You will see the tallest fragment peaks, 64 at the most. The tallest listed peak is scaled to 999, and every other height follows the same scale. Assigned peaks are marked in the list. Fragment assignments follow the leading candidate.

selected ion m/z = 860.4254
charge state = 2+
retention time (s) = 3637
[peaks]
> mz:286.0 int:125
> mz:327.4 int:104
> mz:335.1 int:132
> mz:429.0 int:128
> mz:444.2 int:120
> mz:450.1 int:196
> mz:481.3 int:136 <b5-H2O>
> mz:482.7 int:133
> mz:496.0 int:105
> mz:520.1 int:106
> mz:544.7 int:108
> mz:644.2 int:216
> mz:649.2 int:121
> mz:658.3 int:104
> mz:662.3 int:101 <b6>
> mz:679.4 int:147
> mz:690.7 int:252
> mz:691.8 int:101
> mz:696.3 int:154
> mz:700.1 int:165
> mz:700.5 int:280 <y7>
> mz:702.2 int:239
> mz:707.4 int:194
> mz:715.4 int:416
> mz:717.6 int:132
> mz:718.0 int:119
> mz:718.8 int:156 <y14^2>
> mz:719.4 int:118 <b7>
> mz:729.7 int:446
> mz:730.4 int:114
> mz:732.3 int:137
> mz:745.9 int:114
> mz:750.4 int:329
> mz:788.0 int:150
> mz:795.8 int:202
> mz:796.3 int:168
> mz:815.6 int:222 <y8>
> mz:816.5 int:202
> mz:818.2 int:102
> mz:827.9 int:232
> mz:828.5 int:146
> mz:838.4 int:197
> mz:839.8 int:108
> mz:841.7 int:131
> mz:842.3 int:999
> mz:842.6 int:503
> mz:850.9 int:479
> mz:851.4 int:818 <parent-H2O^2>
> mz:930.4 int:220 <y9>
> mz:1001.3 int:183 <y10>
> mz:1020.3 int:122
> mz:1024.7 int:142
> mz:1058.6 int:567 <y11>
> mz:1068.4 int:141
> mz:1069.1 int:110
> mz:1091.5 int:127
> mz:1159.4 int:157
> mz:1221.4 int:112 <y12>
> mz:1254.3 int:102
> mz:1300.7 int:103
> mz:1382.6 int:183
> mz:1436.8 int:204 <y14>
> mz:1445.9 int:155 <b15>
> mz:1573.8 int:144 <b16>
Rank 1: ALVSQYGADDPTGAVQK
Estimated confidence: very strong
Alternative assignments: n/a
Mods: none | Chemical formula: C74H118N20O27 | Calculated monoisotopic mass: 1718.8475 Da | Precursor error: -6.6 ppm | Matched intensity: 26% | Bonds covered: 9 of 16 | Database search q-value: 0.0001 | Protein match: Uncharacterized protein (AB1Y20_022590, A0AB34JJF1) | Residues: 38-54 | Taxon: Prymnesium parvum | Observed mass: 1718.836 Da

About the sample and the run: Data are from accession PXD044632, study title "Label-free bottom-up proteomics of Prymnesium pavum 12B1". Organism of origin: Prymnesium parvum. Recorded for this sample: strain: 12B1; material: lyophilized cell pellet; extract: tryptic peptides (urea/SDS lysate). enzyme=trypsin. Peptides were fragmented with CID and the spectra were recorded on Orbitrap Fusion. Fragment masses are of low resolution, good to about 0.5 m/z.